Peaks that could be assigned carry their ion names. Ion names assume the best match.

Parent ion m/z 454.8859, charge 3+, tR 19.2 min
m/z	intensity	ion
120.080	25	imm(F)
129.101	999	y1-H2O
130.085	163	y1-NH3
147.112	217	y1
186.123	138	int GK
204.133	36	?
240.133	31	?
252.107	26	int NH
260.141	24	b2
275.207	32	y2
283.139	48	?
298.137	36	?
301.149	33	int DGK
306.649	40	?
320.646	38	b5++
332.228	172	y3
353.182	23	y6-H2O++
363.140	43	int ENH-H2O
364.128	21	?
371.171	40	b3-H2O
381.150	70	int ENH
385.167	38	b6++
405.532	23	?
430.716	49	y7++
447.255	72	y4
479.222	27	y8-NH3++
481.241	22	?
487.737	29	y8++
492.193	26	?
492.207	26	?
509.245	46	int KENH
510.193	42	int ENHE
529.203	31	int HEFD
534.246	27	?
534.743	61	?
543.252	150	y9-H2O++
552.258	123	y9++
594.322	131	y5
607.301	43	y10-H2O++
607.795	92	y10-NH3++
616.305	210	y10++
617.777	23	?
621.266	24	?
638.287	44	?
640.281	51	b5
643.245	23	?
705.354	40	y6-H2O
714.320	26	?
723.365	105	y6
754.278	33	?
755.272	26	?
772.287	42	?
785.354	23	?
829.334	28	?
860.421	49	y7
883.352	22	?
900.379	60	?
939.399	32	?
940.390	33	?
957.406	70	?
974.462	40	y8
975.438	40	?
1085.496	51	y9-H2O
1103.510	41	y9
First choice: MKENHEFDGKK
Certainty: confident, 99%
Theoretical neutral mass: 1361.6398 Da | Explained intensity: 79% | Cleavages seen: 10 of 10 | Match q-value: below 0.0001 | Organism: Homo sapiens | Order not shown by the fragments: none

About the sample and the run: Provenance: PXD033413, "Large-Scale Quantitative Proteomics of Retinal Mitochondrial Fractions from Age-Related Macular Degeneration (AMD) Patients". Species: Homo sapiens. The sample: material: retinal pigment epithelium, organelle-enriched fraction; clinical group: early AMD (Minnesota Grading System stage 2). The protein sample was treated with trypsin for digestion. Mass spectrometer: Orbitrap Fusion Lumos.